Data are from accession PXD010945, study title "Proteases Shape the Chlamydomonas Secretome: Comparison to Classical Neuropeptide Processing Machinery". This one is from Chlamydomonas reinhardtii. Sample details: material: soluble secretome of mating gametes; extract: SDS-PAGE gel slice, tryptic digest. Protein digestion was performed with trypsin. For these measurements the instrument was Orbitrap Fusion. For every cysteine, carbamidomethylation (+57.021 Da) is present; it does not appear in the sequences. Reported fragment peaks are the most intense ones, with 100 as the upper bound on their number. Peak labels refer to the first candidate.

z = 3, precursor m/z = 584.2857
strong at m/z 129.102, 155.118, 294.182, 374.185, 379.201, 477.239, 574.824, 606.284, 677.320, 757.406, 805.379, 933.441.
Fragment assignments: 477.24 [y5], 606.28 [y6], 677.32 [y7], 805.38 [y9], 933.44 [y11]
Suggested sequence: TM[+15.9949]TLLNGAGAGAAEGSASR, strong, 90%
Modified residues: oxidation on M2
Formula: C69H119N23O28S
Monoisotopic mass: 1749.8316 Da
Mass error: +2.1 ppm
Matched intensity: 46%
Cleavages seen: 5 of 18
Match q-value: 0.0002
Source protein: Serpin domain-containing protein (CHLRE_16g679550v5, A0A2K3CV60)
Organism: Chlamydomonas reinhardtii